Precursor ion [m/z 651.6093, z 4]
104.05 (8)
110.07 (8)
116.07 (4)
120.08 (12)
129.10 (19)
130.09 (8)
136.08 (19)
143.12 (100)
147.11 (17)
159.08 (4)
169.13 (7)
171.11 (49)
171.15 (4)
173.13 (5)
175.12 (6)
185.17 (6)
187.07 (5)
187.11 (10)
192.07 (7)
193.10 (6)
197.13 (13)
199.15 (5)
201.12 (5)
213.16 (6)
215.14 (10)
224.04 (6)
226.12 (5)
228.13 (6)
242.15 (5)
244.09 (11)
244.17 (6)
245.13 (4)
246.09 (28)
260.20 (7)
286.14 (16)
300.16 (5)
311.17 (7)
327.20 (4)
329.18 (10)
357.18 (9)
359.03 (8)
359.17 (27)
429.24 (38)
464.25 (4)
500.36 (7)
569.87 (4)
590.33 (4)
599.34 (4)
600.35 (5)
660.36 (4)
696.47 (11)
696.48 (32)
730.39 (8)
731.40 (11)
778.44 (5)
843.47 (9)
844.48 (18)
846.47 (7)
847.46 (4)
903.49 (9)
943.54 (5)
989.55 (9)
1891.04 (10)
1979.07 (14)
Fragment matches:
147.11,y1 +K
260.20,y2 +I
943.54,y8
778.44,y14²⁺
215.14,b2 +IT
129.10,y1-H2O
130.09,y1-NH3
197.13,b2-H2O
120.08,imm. F
Best candidate: ITFSGTLTVGALAEELGKEPSELIK [30%]; alternatively ITFSGTLTVGALAEELGKEPSEIIK [30%]
Leucine and isoleucine cannot be told apart here.

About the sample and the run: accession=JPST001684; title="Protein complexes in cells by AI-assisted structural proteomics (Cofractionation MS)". Sample organism: Bacillus subtilis subsp. subtilis str. 168. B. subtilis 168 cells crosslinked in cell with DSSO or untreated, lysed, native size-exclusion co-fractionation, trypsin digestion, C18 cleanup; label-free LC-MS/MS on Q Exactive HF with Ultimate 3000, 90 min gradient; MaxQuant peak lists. Sample conditions: strain: 168. enzyme=trypsin.